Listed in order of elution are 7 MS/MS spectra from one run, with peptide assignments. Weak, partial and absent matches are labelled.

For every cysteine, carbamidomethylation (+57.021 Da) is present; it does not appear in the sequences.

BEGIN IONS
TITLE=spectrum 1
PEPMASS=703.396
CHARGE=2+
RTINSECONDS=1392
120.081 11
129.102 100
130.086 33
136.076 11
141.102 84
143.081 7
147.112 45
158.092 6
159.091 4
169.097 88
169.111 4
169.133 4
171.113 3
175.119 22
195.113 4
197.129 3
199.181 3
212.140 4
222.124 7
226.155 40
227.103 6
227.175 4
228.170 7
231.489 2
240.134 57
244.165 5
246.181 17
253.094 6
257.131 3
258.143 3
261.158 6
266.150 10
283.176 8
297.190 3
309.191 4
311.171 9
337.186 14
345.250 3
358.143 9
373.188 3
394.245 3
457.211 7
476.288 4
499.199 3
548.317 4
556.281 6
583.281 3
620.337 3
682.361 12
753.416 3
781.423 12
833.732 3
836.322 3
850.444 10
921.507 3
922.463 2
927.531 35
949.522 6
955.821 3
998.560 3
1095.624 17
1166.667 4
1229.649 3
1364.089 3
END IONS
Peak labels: 147.112 = y1 +K, 246.181 = y2 +V, 345.250 = y3 +V, 476.288 = y4 +M, 927.531 = y8, 998.560 = y9 +A, 1095.624 = y10 +P, 548.317 = y10^2, 1166.667 = y11 +A, 143.081 = b2 +AA, 240.134 = b3 +P, 311.171 = b4 +A, 129.102 = y1-H2O, 130.086 = y1-NH3, 228.170 = y2-H2O, 222.124 = b3-H2O, 212.140 = a3, 283.176 = a4, 266.150 = int. PAP, 297.190 = int. APK, 337.186 = int. APAP, 358.143 = int. PEM, 394.245 = int. PAPK, 457.211 = int. PEMV, 556.281 = int. PEMVV, 620.337 = int. PAPKPE, 682.361 = int. PKPEMV
Suggested sequence: AAPAPAPKPEMVVK (secure, 99%)

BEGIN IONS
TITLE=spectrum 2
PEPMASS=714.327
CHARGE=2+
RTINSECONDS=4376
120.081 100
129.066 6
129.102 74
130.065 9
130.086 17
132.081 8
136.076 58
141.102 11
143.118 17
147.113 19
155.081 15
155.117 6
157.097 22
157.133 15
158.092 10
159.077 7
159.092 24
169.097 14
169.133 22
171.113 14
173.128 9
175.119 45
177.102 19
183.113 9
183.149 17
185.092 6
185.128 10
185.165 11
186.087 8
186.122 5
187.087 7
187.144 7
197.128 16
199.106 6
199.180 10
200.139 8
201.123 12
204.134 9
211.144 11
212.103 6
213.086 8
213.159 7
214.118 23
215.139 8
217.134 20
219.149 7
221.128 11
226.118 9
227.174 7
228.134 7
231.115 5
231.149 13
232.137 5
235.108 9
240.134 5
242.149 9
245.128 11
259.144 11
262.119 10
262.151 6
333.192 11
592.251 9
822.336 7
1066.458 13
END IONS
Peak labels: 175.119 = y1 +R, 592.251 = y5, 822.336 = y7 +TE, 1066.458 = y9 +PF, 157.097 = b2 +GV, 214.118 = b3 +G, 158.092 = y1-NH3, 129.102 = a2, 186.122 = a3, 120.081 = imm F
Suggested sequence: GVGFPFTEGMNDR picked at isotope +1 (secure, 99%)

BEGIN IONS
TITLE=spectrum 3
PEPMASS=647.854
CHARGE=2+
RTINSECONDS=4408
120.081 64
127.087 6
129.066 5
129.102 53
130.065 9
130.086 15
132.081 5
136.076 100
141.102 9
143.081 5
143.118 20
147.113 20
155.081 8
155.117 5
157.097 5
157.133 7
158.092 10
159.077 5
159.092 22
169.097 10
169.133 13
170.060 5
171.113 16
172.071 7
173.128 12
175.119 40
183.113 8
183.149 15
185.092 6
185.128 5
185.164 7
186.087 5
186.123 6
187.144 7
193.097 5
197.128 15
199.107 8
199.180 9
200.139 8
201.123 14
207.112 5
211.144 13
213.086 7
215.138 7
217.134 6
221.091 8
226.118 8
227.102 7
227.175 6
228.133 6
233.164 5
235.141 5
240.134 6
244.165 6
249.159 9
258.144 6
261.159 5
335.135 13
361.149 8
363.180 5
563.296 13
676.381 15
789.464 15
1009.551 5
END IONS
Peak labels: 175.119 = y1 +R, 363.180 = y3 +GM, 563.296 = y5 +SL, 676.381 = y6 +L, 789.464 = y7 +L, 1009.551 = y9 +GY, 171.113 = b2 +VA, 158.092 = y1-NH3, 143.118 = a2, 240.134 = int. SLG-H2O, 258.144 = int. SLG, 335.135 = int. NGY, 136.076 = imm Y
Suggested sequence: VANGYLLSLGMR picked at isotope +1 (probable, 95%)

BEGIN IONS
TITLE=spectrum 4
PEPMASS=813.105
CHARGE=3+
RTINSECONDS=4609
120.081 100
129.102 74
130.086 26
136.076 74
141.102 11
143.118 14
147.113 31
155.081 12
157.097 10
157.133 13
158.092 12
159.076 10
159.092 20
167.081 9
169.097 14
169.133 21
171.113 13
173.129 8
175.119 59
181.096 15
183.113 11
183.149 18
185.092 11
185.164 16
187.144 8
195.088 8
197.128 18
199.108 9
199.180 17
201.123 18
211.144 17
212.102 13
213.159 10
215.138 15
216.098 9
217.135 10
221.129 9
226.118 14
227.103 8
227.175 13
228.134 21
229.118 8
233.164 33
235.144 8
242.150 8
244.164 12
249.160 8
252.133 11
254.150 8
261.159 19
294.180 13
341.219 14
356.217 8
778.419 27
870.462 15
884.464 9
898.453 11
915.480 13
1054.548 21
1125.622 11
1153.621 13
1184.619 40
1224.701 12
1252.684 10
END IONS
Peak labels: 175.119 = y1 +R, 778.419 = y7, 915.480 = y8 +H, 1184.619 = y11 +PTA, 229.118 = b2 +DL, 898.453 = b8, 1054.548 = b10 +VG, 1153.621 = b11 +V, 1252.684 = b12 +V, 158.092 = y1-NH3, 201.123 = a2, 870.462 = a8, 1125.622 = a11, 1224.701 = a12, 216.098 = int. GTG, 120.081 = imm F
Suggested sequence: DLRPLSSEVGVVPTAHGTGLFQR picked at isotope +1 (probable, 90%)

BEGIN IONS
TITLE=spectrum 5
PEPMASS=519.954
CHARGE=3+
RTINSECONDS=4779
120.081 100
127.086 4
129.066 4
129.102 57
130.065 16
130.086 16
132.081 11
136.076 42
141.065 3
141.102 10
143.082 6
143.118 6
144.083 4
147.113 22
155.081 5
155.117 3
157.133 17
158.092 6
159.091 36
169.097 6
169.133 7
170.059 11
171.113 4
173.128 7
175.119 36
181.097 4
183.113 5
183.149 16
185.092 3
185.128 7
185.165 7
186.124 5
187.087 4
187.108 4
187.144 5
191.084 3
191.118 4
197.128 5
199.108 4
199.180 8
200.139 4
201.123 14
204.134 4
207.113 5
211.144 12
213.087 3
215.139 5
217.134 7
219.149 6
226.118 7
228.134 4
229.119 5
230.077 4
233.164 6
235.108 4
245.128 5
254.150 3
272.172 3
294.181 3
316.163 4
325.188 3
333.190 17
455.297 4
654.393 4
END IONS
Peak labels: 147.113 = y1 +K, 333.190 = y2 +W, 455.297 = b4, 654.393 = b6 +QA, 129.102 = y1-H2O, 130.086 = y1-NH3, 316.163 = y2-NH3, 226.118 = b2-NH3, 325.188 = b3-NH3, 219.149 = b4-H2O^2, 159.091 = imm W
Suggested sequence: KNVIQALNDLDWK picked at isotope +1 (favoured, 65%)

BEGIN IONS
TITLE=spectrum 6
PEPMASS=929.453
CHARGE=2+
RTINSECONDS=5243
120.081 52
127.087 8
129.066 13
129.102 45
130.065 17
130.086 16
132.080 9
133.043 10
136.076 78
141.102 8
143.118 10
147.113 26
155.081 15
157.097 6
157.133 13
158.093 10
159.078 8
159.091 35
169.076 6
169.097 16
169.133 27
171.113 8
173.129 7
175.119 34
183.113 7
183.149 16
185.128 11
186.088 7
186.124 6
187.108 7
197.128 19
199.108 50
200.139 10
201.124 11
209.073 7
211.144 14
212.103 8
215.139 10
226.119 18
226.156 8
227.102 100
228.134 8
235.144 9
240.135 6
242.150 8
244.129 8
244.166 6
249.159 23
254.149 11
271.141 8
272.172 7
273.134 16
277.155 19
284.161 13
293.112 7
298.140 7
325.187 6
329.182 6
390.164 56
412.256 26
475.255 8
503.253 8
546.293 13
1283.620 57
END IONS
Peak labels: 175.119 = y1 +R, 1283.620 = y11, 227.102 = b2 +PE, 390.164 = b3 +Y, 503.253 = b4 +L, 158.093 = y1-NH3, 199.108 = a2, 475.255 = a4, 226.119 = int. APG, 254.149 = int. PGV, 325.187 = int. APGV, 120.081 = imm F, 136.076 = imm Y
Suggested sequence: PEYLAPGVYVEETSFR picked at isotope +1 (outside chance, 25%)

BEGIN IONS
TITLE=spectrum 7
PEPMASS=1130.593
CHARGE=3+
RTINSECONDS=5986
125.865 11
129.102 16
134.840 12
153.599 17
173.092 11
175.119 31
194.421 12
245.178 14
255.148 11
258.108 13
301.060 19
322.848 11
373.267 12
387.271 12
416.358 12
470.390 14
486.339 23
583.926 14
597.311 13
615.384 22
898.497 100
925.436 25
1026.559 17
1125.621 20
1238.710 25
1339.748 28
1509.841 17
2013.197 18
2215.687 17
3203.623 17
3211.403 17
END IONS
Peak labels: 175.119 = y1 +R, 387.271 = y3 +VL, 486.339 = y4 +V, 615.384 = y5 +E, 898.497 = y8 +PGE, 1026.559 = y9 +Q, 1125.621 = y10 +V, 1238.710 = y11 +L, 1339.748 = y12 +T, 925.436 = b9, 258.108 = b3-H2O, 173.092 = int. AT
Suggested sequence: SSTLAHNVDFHAATGALGGAGLTLVQPGEEVVLR picked at isotope +2 (probable, 90%)

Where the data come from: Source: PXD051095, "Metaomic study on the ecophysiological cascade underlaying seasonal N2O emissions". Digestion was done with trypsin. Instrument: Q Exactive Plus (fragmentation by HCD).